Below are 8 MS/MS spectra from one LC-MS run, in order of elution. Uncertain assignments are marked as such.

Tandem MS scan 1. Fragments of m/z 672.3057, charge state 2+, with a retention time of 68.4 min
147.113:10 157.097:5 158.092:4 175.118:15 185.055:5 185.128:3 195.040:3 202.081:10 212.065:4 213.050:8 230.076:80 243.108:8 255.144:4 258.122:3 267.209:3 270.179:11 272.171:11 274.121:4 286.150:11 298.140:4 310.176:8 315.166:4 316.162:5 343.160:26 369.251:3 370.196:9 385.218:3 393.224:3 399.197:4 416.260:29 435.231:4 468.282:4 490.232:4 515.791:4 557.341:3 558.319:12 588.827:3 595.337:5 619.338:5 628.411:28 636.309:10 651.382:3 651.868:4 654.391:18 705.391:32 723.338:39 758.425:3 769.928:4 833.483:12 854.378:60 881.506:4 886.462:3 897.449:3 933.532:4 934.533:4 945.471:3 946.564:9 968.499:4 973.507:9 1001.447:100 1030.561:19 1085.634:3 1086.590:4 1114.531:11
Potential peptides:
1. NN(deam)IFMSNSYPR: 50%
2. N(deam)NIFMSNSYPR: 50%
The doubt is over which residue is modified.
Assigned peaks (top candidate):
* 175.118 = y1 +R
* 272.171 = y2 +P
* 435.231 = y3 +Y
* 636.309 = y5 +NS
* 723.338 = y6 +S
* 854.378 = y7 +M
* 1001.447 = y8 +F
* 1114.531 = y9 +I
* 230.076 = b2 +NN(deam)
* 343.160 = b3 +I
* 490.232 = b4 +F
* 158.092 = y1-NH3
* 255.144 = y2-NH3
* 212.065 = b2-H2O
* 213.050 = b2-NH3
* 202.081 = a2
* 315.166 = a3

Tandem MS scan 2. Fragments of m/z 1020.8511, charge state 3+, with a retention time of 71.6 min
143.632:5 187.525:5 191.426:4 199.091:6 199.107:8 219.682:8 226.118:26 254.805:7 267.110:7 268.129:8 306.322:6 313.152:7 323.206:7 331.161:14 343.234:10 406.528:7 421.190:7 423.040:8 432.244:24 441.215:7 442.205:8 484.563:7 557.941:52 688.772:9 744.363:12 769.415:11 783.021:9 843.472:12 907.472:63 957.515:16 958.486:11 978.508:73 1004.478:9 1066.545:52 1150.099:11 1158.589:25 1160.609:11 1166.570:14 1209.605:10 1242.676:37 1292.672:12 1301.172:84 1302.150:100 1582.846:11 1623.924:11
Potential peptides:
1. GSVSQPSTPSPPKPTGIFQTSANSSFEPVK as its M+1 isotope: 60%
Assigned peaks:
* 343.234 = y3 +PVK
* 978.508 = y9
* 1166.570 = y11 +TS
* 1066.545 = y20++
* 1158.589 = y22++ +PS
* 1301.172 = y25++ +PST
* 331.161 = b4
* 744.363 = b8
* 1150.099 = y22-NH3++
* 1292.672 = y25-NH3++
* 226.118 = b3-H2O
* 313.152 = b4-H2O
* 441.215 = b5-H2O
* 199.107 = int. TP
* 323.206 = int. PPK

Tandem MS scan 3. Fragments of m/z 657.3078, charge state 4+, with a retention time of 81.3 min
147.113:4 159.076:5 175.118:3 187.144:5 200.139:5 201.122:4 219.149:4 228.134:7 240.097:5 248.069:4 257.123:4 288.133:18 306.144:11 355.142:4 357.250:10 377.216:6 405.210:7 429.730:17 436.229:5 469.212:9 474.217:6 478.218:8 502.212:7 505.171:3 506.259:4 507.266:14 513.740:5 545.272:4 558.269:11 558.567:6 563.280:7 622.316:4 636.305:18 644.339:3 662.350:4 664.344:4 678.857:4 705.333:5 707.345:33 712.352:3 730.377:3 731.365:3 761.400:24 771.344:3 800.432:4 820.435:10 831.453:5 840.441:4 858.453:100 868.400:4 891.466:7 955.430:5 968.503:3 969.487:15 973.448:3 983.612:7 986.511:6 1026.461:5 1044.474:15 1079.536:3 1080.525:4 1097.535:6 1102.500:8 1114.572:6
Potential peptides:
1. ASFVTGVNC(cam)ETSC(cam)VQQPPC(cam)FPLK: 99%
Bonds covered: 13 of 22
Assigned peaks:
* 147.113 = y1 +K
* 357.250 = y3 +PL
* 664.344 = y5 +C(cam)F
* 761.400 = y6 +P
* 858.453 = y7 +P
* 429.730 = y7++
* 986.511 = y8 +Q
* 1114.572 = y9 +Q
* 159.076 = b2 +AS
* 306.144 = b3 +F
* 405.210 = b4 +V
* 506.259 = b5 +T
* 563.280 = b6 +G
* 662.350 = b7 +V
* 969.487 = y8-NH3
* 1097.535 = y9-NH3
* 1102.500 = y19-H2O++
* 288.133 = b3-H2O
* 545.272 = b6-H2O
* 644.339 = b7-H2O
* 377.216 = a4
* 200.139 = int. VQ-CO
* 201.122 = int. VT
* 228.134 = int. VQ
* 248.069 = int. SC(cam)
* 257.123 = int. QQ
* 355.142 = int. PPC(cam)
* 502.212 = int. PPC(cam)F
* 505.171 = int. NC(cam)ET
* 712.352 = int. PPC(cam)FPL

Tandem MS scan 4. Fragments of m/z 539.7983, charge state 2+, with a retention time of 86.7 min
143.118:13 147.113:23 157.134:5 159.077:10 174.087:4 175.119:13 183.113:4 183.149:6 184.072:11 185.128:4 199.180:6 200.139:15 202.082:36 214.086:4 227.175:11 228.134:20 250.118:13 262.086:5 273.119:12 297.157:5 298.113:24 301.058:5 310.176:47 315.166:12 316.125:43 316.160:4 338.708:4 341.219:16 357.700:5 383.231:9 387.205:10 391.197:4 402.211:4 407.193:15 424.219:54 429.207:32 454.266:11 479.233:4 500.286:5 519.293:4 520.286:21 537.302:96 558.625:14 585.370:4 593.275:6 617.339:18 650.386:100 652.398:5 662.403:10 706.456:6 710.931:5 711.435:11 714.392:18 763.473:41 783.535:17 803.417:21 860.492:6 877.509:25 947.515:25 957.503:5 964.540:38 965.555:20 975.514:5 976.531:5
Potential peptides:
1. (carb)-ASNLLLNYK: 99%
Bonds covered: 8 of 8
Assigned peaks:
* 147.113 = y1 +K
* 310.176 = y2 +Y
* 424.219 = y3 +N
* 537.302 = y4 +L
* 650.386 = y5 +L
* 763.473 = y6 +L
* 877.509 = y7 +N
* 964.540 = y8 +S
* 202.082 = b2 +(carb)-AS
* 316.125 = b3 +N
* 429.207 = b4 +L
* 407.193 = y3-NH3
* 519.293 = y4-H2O
* 860.492 = y7-NH3
* 947.515 = y8-NH3
* 184.072 = b2-H2O
* 298.113 = b3-H2O
* 174.087 = a2
* 199.180 = int. LL-CO
* 200.139 = int. NL-CO
* 227.175 = int. LL
* 228.134 = int. NL
* 297.157 = int. SNL-H2O
* 315.166 = int. SNL
* 341.219 = int. NLL
* 391.197 = int. LNY

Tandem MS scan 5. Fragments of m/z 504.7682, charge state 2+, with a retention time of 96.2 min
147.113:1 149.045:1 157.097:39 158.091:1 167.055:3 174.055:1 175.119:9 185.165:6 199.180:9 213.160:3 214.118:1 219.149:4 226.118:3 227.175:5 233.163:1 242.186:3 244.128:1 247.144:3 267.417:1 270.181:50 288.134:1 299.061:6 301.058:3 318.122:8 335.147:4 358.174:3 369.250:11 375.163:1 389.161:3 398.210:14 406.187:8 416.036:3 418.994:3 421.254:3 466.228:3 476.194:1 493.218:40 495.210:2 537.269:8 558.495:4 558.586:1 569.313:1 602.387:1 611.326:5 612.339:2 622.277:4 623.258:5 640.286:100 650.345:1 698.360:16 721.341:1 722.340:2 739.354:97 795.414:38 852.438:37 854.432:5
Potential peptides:
1. (carb)-IIVFSAC(cam)R: 99%
Bonds covered: 7 of 7
Assigned peaks:
* 175.119 = y1 +R
* 335.147 = y2 +C(cam)
* 406.187 = y3 +A
* 493.218 = y4 +S
* 640.286 = y5 +F
* 739.354 = y6 +V
* 852.438 = y7 +I
* 157.097 = b1 +(carb)-I
* 270.181 = b2 +I
* 369.250 = b3 +V
* 158.091 = y1-NH3
* 318.122 = y2-NH3
* 389.161 = y3-NH3
* 476.194 = y4-NH3
* 622.277 = y5-H2O
* 623.258 = y5-NH3
* 721.341 = y6-H2O
* 242.186 = a2
* 185.165 = int. IV-CO
* 213.160 = int. IV
* 219.149 = int. VF-CO
* 247.144 = int. VF

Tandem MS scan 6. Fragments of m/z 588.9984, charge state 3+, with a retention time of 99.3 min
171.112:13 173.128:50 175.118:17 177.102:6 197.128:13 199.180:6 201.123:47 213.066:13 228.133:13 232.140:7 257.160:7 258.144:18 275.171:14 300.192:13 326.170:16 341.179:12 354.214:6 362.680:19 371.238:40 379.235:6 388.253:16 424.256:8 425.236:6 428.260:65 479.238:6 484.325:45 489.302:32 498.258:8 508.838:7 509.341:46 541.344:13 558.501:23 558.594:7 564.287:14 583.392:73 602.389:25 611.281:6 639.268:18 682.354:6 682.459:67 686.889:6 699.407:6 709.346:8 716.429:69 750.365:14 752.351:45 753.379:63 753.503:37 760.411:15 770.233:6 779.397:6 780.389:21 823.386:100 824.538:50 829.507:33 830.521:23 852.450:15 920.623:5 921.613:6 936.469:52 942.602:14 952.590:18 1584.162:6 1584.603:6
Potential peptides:
1. (carb)-AVQHC(cam)LALLNLTLQK: 99%
Bonds covered: 10 of 14
Assigned peaks:
* 275.171 = y2 +QK
* 388.253 = y3 +L
* 489.302 = y4 +T
* 602.389 = y5 +L
* 716.429 = y6 +N
* 829.507 = y7 +L
* 942.602 = y8 +L
* 479.238 = b4
* 639.268 = b5 +C(cam)
* 752.351 = b6 +L
* 823.386 = b7 +A
* 936.469 = b8 +L
* 257.160 = y2-H2O
* 258.144 = y2-NH3
* 699.407 = y6-NH3

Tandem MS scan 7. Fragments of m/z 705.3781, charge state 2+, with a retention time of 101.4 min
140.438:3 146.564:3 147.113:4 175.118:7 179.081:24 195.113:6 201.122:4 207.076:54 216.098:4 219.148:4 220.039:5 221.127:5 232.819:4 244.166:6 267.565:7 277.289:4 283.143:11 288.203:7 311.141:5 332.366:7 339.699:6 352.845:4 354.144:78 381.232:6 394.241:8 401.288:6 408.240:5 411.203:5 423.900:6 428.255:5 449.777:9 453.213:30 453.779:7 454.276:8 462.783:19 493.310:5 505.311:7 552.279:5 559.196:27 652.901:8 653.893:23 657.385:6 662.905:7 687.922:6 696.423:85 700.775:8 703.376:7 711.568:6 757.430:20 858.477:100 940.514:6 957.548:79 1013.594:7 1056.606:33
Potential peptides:
1. (carb)-YFVVTNNQLLR: 99%
Bonds covered: 8 of 10
Assigned peaks:
* 175.118 = y1 +R
* 288.203 = y2 +L
* 401.288 = y3 +L
* 757.430 = y6 +NNQ
* 858.477 = y7 +T
* 957.548 = y8 +V
* 1056.606 = y9 +V
* 207.076 = b1 +(carb)-Y
* 354.144 = b2 +F
* 453.213 = b3 +V
* 552.279 = b4 +V
* 940.514 = y8-NH3
* 179.081 = a1
* 201.122 = int. VT
* 216.098 = int. TN

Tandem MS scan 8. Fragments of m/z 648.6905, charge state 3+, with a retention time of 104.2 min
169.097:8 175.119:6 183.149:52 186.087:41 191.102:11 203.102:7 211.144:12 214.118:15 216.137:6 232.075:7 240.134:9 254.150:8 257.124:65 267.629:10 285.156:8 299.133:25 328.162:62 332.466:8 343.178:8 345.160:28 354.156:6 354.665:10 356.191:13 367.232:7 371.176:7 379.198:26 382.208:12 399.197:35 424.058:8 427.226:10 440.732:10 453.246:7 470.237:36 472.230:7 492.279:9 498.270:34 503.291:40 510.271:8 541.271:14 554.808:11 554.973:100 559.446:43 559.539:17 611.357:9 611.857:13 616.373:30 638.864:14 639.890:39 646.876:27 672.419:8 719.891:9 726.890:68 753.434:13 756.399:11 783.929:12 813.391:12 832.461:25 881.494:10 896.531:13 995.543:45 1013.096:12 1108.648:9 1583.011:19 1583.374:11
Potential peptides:
1. (pyro)-QGIPLC(cam)ALINQHLSGLAR: 99%
Bonds covered: 12 of 17
Assigned peaks:
* 175.119 = y1 +R
* 503.291 = y5
* 616.373 = y6 +L
* 753.434 = y7 +H
* 881.494 = y8 +Q
* 995.543 = y9 +N
* 498.270 = y9++
* 554.808 = y10++ +I
* 611.357 = y11++ +L
* 646.876 = y12++ +A
* 726.890 = y13++ +C(cam)
* 554.973 = y15+++ +PL
* 379.198 = b4
* 492.279 = b5 +L
* 756.399 = b14-NH3++
* 254.150 = a3
* 345.160 = int. LC(cam)A
* 356.191 = int. INQ
* 371.176 = int. PLC(cam)
* 611.857 = y11++ M+1

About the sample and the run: The sample was obtained from Homo sapiens. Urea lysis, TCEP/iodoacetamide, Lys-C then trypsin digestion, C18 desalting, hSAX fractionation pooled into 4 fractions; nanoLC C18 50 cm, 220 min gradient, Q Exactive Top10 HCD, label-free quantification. Conditions of this sample: strain: NB4; material: cells; medium: RPMI-1640; method: label-free nanoLC-MS/MS, Q Exactive, Top10 HCD. Proteins were cut into peptides with trypsin. Precursors were fragmented using HCD.